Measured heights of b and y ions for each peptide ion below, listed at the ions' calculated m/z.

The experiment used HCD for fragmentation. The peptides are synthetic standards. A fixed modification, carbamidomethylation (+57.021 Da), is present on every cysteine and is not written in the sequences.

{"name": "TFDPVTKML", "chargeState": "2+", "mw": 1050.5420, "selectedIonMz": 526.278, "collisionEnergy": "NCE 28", "peak_list": {"132.102": [11, "y1"], "249.123": [47, "b2"], "263.142": [5, "y2"], "344.707": [21, "y6 2+"], "364.150": [43, "b3"], "391.237": [10, "y3"], "402.220": [10, "y7 2+"], "492.285": [19, "y4"], "591.353": [6, "y5"], "688.406": [100, "y6"], "789.414": [4, "b7"], "803.433": [73, "y7"], "920.455": [12, "b8"], "950.502": [4, "y8"]}}

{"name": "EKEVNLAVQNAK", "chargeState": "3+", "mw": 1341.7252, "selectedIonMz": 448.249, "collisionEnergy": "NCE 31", "peak_list": {"147.113": [20, "y1"], "218.150": [7, "y2"], "258.145": [3, "b2"], "280.164": [8, "y5 2+"], "300.653": [2, "b5 2+"], "315.682": [1, "y6 2+"], "332.193": [24, "y3"], "387.187": [4, "b3"], "442.248": [15, "b8 2+"], "460.251": [33, "y4"], "486.256": [3, "b4"], "543.301": [2, "y10 2+"], "559.320": [100, "y5"], "600.299": [19, "b5"], "607.349": [2, "y11 2+"], "630.357": [51, "y6"], "713.383": [10, "b6"], "784.420": [3, "b7"]}}

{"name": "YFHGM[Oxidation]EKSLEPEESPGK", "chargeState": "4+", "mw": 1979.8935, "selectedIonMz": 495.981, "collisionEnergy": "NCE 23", "peak_list": {"147.113": [2, "y1"], "151.097": [3, "y3 2+"], "194.613": [3, "y4 2+"], "204.134": [5, "y2"], "259.134": [2, "y5 2+"], "301.187": [26, "y3"], "311.139": [1, "b2"], "372.182": [60, "y7 2+"], "388.219": [26, "y4"], "413.522": [15, "b10 3+"], "445.873": [22, "b11 3+"], "448.198": [3, "b3"], "455.200": [1, "b7 2+"], "488.887": [6, "b12 3+"], "498.716": [1, "b8 2+"], "517.262": [51, "y5"], "531.901": [2, "b13 3+"], "555.258": [12, "b9 2+"], "557.595": [2, "y15 3+"], "560.912": [1, "b14 3+"], "606.617": [3, "y16 3+"], "612.270": [1, "b16 3+"], "619.779": [100, "b10 2+"], "646.304": [12, "y6"], "668.306": [10, "b11 2+"], "732.827": [21, "b12 2+"], "743.357": [16, "y7"], "781.297": [2, "b6"], "797.348": [6, "b13 2+"], "909.392": [2, "b7"]}}

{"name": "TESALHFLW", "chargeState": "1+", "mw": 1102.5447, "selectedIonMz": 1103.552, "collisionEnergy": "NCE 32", "peak_list": {"205.097": [5, "y1"], "231.098": [11, "b2"], "318.130": [10, "b3"], "318.181": [3, "y2"], "389.167": [19, "b4"], "502.251": [20, "b5"], "602.309": [28, "y4"], "639.310": [100, "b6"], "786.378": [72, "b7"], "873.462": [4, "y7"], "899.462": [23, "b8"]}}

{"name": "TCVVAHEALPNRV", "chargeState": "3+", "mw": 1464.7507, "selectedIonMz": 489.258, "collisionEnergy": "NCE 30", "peak_list": {"118.086": [14, "y1"], "243.145": [11, "y4 2+"], "262.086": [42, "b2"], "274.187": [3, "y2"], "334.663": [6, "b6 2+"], "361.154": [8, "b3"], "388.230": [3, "y3"], "399.184": [12, "b7 2+"], "434.703": [9, "b8 2+"], "468.257": [52, "y8 2+"], "485.283": [93, "y4"], "503.775": [36, "y9 2+"], "553.309": [51, "y10 2+"], "598.367": [17, "y5"], "602.844": [100, "y11 2+"], "669.404": [36, "y6"], "682.859": [35, "y12 2+"], "798.447": [40, "y7"], "868.398": [11, "b8"], "935.506": [10, "y8"], "1006.543": [12, "y9"], "1105.611": [3, "y10"]}}

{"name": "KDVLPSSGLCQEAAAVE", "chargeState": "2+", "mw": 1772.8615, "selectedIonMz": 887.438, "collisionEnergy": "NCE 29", "peak_list": {"148.060": [33, "y1"], "244.129": [23, "b2"], "247.129": [43, "y2"], "318.166": [5, "y3"], "343.198": [14, "b3"], "389.203": [4, "y4"], "456.282": [100, "b4"], "460.240": [4, "y5"], "593.300": [8, "b11 2+"], "657.822": [31, "b12 2+"], "693.340": [40, "b13 2+"], "727.398": [9, "b7"], "728.859": [32, "b14 2+"], "764.377": [25, "b15 2+"], "813.911": [5, "b16 2+"], "897.504": [16, "b9"], "1057.535": [11, "b10"], "1185.593": [10, "b11"], "1314.636": [7, "b12"], "1318.594": [8, "y13"], "1385.673": [5, "b13"], "1456.710": [5, "b14"], "1527.747": [4, "b15"]}}

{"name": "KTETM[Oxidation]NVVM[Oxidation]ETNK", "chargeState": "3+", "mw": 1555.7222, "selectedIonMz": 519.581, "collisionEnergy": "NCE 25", "peak_list": {"147.113": [1, "y1"], "261.156": [2, "y2"], "304.141": [5, "b5 2+"], "319.644": [3, "y5 2+"], "359.193": [3, "b3"], "361.163": [24, "b6 2+"], "362.203": [4, "y3"], "369.179": [13, "y6 2+"], "410.697": [24, "b7 2+"], "418.713": [1, "y7 2+"], "460.240": [6, "b4"], "491.246": [9, "y4"], "607.276": [13, "b5"], "638.281": [61, "y5"], "721.319": [46, "b6"], "737.350": [100, "y6"], "820.387": [24, "b7"], "836.418": [4, "y7"], "919.455": [4, "b8"], "950.461": [4, "y8"]}}

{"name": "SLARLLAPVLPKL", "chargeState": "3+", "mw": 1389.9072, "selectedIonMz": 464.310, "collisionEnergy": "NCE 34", "peak_list": {"132.102": [6, "y1"], "201.123": [9, "b2"], "214.634": [2, "b4 2+"], "260.197": [22, "y2"], "271.176": [3, "b5 2+"], "327.719": [2, "b6 2+"], "333.731": [41, "y6 2+"], "357.250": [100, "y3"], "363.237": [2, "b7 2+"], "411.763": [3, "b8 2+"], "428.262": [16, "b4"], "470.334": [28, "y4"], "541.346": [20, "b5"], "569.402": [9, "y5"], "595.903": [3, "y11 2+"], "654.430": [29, "b6"], "666.455": [15, "y6"], "725.467": [47, "b7"], "737.492": [2, "y7"], "921.588": [3, "b9"]}}

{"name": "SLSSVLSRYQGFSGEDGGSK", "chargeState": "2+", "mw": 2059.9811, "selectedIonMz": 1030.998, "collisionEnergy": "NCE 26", "peak_list": {"147.113": [4, "y1"], "348.188": [100, "y4"], "463.215": [20, "y5"], "649.279": [8, "y7"], "736.311": [24, "y8"], "794.374": [4, "y15 2+"], "830.473": [16, "b8"], "843.908": [8, "y16 2+"], "883.379": [4, "y9"], "887.424": [4, "y17 2+"], "930.940": [28, "y18 2+"], "940.401": [28, "y10"], "993.536": [8, "b9"], "1068.459": [8, "y11"], "1121.595": [24, "b10"], "1178.616": [4, "b11"], "1231.523": [8, "y12"], "1325.685": [24, "b12"], "1598.781": [8, "b15"], "1713.808": [16, "b16"]}}

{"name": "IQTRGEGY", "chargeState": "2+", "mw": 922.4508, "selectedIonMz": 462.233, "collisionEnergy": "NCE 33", "peak_list": {"182.081": [23, "y1"], "239.103": [10, "y2"], "242.150": [9, "b2"], "405.691": [3, "y7 2+"], "499.299": [2, "b4"], "581.268": [6, "y5"], "682.315": [100, "y6"], "685.363": [10, "b6"], "742.384": [10, "b7"], "810.374": [82, "y7"]}}

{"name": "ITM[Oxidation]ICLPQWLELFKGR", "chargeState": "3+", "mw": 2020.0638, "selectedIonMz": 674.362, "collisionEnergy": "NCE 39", "peak_list": {"159.091": [85, "imm. W"], "175.119": [18, "y1"], "215.139": [22, "b2"], "232.140": [23, "y2"], "254.156": [5, "y4 2+"], "310.698": [3, "y5 2+"], "360.235": [24, "y3"], "362.174": [24, "b3"], "375.219": [2, "y6 2+"], "431.761": [3, "y7 2+"], "475.258": [5, "b4"], "507.304": [41, "y4"], "524.801": [4, "y8 2+"], "588.830": [4, "y9 2+"], "620.388": [56, "y5"], "635.289": [13, "b5"], "637.356": [42, "y10 2+"], "693.898": [5, "y11 2+"], "748.373": [7, "b6"], "749.430": [84, "y6"], "773.914": [2, "y12 2+"], "862.515": [69, "y7"], "973.485": [2, "b8"], "1048.594": [72, "y8"], "1176.652": [15, "y9"], "1273.705": [100, "y10"], "1386.789": [9, "y11"], "1546.820": [7, "y12"]}}

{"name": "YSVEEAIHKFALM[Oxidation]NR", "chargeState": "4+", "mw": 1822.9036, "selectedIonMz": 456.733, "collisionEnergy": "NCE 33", "peak_list": {"175.119": [18, "y1"], "251.103": [20, "b2"], "275.144": [4, "y4 2+"], "289.162": [10, "y2"], "344.852": [9, "y8 3+"], "382.546": [5, "y9 3+"], "384.197": [3, "y6 2+"], "406.225": [3, "y10 3+"], "436.197": [19, "y3"], "448.245": [15, "y7 2+"], "449.240": [2, "y11 3+"], "516.774": [68, "y8 2+"], "525.277": [2, "y13 3+"], "549.281": [15, "y4"], "554.287": [6, "y14 3+"], "573.316": [17, "y9 2+"], "608.835": [29, "y10 2+"], "620.318": [21, "y5"], "673.356": [45, "y11 2+"], "737.877": [100, "y12 2+"], "767.387": [47, "y6"], "787.411": [3, "y13 2+"], "895.482": [29, "y7"], "1032.541": [12, "y8"]}}